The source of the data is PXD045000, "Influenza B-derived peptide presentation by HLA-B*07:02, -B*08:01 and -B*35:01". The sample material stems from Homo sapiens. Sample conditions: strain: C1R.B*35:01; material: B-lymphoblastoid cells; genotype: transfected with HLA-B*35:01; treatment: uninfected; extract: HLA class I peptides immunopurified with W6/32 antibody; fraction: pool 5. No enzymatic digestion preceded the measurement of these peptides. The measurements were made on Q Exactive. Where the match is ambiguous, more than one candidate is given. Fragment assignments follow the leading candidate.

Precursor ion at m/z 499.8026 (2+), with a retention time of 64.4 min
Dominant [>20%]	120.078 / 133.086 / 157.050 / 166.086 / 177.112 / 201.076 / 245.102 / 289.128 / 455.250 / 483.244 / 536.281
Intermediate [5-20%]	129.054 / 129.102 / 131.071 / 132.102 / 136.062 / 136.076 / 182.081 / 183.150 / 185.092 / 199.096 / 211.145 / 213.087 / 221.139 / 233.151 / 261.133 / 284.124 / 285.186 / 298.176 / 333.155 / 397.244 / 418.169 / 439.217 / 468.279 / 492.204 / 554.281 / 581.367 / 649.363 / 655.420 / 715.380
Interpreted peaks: y1 at 132.102; b2 at 185.092; y2 at 233.151; b3 at 298.176; b4 at 397.244; b5 at 468.279; b6 at 581.367
Proposed peptides:
1. SPLVAIGQTL	90%
Modifications: none | Elemental formula: C45H79N11O14 | Error: +9.9 ppm | Backbone bonds with an ion: 7 of 9 | From protein: Ribosome biogenesis protein SLX9 homolog (SLX9, Q9NSI2) | Position in protein: 209-218 | Protein's organism: Homo sapiens